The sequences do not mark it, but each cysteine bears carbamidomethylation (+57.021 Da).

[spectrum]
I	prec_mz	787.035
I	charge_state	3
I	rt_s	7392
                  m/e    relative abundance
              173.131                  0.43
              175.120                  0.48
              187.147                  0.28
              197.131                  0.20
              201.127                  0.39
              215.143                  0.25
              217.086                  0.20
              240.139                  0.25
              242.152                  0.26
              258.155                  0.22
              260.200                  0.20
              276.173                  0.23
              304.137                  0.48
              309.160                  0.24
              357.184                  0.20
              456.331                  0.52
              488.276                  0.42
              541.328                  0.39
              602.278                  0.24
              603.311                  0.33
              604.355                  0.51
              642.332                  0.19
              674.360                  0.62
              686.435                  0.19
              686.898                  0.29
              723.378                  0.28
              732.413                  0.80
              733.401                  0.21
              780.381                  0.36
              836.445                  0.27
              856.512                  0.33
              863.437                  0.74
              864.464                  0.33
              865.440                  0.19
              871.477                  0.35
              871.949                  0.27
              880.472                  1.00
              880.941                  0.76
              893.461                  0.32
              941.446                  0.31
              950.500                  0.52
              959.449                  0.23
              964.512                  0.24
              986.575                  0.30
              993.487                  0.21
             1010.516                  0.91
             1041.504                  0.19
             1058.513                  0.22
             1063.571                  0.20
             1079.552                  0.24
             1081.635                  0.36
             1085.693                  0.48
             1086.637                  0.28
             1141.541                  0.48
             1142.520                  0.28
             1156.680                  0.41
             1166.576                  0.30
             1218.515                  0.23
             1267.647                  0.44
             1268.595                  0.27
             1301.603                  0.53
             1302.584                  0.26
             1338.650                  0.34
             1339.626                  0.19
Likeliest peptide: SLGTPEDGMAVCMFMQNTLTR
Probability correct: 90%
Modifications: only the fixed ones | Calculated mass: 2358.0476 Da | Explained intensity: 28% | Backbone bonds with an ion: 9 of 20 | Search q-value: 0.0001 | Protein: Ethylmalonyl-CoA decarboxylase (ECHDC1, Q9NTX5) | Species: Homo sapiens | Residues the ladder does not order: S1-L2, G3-V11, N17-L19
Identified fragments: 1010.516: y8; 732.413: y6; 863.437: y7; 1301.603: y10; 604.355: y5; 175.120: y1; 1141.541: y9; 173.131: a2; 201.127: b2; 240.139: b3-18; 276.173: y2; 1218.515: b12; 258.155: y2-18; 993.487: y8-17

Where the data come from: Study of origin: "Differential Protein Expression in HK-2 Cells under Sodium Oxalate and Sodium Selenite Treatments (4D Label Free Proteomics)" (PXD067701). Organism(s): Homo sapiens. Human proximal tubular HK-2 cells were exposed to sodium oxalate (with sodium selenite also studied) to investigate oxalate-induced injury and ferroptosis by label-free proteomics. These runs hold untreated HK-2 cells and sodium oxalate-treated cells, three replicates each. The sample: strain: HK-2; material: cells. Enzyme used for proteolysis: trypsin. Measured on Q Exactive (HCD).